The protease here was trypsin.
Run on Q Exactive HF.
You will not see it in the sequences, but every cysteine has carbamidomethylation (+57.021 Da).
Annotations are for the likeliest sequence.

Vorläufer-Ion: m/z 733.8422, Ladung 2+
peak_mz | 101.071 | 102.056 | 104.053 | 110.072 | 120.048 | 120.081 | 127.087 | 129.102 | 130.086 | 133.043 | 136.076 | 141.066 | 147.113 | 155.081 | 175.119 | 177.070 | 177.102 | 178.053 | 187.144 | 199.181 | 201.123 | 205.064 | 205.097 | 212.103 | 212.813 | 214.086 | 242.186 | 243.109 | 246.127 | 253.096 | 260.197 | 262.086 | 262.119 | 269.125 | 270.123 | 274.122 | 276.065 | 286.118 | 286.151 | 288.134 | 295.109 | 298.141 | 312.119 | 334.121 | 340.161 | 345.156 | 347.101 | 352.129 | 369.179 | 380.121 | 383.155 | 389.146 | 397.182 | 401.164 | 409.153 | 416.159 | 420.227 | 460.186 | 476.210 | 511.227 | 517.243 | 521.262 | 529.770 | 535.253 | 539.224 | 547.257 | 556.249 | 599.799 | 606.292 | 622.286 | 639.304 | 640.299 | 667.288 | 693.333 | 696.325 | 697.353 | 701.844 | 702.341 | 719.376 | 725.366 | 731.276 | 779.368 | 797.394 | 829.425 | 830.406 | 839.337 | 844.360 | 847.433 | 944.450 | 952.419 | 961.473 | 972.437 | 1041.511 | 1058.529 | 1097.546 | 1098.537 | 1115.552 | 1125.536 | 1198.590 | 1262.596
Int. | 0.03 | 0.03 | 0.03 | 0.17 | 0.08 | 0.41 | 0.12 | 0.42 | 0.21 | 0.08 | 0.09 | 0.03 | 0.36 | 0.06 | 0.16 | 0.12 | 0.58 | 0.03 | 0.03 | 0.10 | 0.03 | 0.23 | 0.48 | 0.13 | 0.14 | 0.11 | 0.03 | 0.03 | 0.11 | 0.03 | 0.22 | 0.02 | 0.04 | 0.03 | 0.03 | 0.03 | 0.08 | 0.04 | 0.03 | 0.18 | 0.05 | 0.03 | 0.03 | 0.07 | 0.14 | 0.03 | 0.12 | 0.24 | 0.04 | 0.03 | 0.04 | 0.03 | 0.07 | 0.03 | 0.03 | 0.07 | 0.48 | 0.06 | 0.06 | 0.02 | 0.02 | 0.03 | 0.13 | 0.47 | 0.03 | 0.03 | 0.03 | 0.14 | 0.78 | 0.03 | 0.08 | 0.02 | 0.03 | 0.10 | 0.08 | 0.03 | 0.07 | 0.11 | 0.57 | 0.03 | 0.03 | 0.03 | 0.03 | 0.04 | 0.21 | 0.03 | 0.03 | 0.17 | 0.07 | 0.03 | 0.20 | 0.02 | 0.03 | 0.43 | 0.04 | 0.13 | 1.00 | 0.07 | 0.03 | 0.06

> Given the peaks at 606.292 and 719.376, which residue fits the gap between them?
It works out to 113.084, which fits leucine or isoleucine (L/I) (residue mass 113.084).

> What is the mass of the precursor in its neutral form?
Computed: 1465.670 Da. Method: (m/z − 1.00728) × 2.

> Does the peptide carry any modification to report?
Yes. To be listed: oxidation on M3.

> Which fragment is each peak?
y1 at 147.113; y2 at 260.197; y3 at 420.227; y4 at 535.253; y5 at 606.292; y6 at 719.376; y7 at 847.433; y8 at 961.473; y9 at 1058.529; y9++ at 529.770; y10 at 1115.552; y11 at 1262.596; b2 at 205.097; b3 at 352.129; b4 at 409.153; y1-H2O at 129.102; y1-NH3 at 130.086; y2-H2O at 242.186; y4-H2O at 517.243; y7-H2O at 829.425; y7-NH3 at 830.406; y8-NH3 at 944.450; y9-NH3 at 1041.511; y10-H2O at 1097.546; y11-CH4SO at 1198.590; y12-H2O++ at 696.325; b3-CH4SO at 288.134; b3-H2O at 334.121; b4-CH4SO at 345.156; b6-CH4SO at 556.249; b7-NH3 at 731.276; b8-CH4SO at 797.394; b8-NH3 at 844.360; a2 at 177.102; parent-CH4SO++ at 701.844; internal GP-CO at 127.087; internal GP at 155.081; internal M(ox)G-CO at 177.070; internal M(ox)G at 205.064; internal PN at 212.103; internal NQ at 243.109; internal CL-CO at 246.127; internal GPN at 269.125; internal CL at 274.122; internal DC at 276.065; internal FM(ox) at 295.109; internal PNQ at 340.161; internal ADC at 347.101; internal DCL at 389.146; internal GPNQ at 397.182; internal M(ox)GPN at 416.159; internal LADC at 460.186; imm(Q) at 101.071; imm(M) at 104.053; imm(F) at 120.081; imm(C(cam)) at 133.043; parent-CH4SO++ isotope at 702.341

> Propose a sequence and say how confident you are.
GFM(ox)GPNQLADCLK, high

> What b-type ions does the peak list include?
b2, b3 and b4.

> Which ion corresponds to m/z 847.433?
The identity of the m/z 847.433 peak is y7: the last 7 residues (QLADCLK), charge 1+.

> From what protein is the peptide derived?
Malate dehydrogenase (DPMN_015917, A0A9D4S426), residues 79 to 91.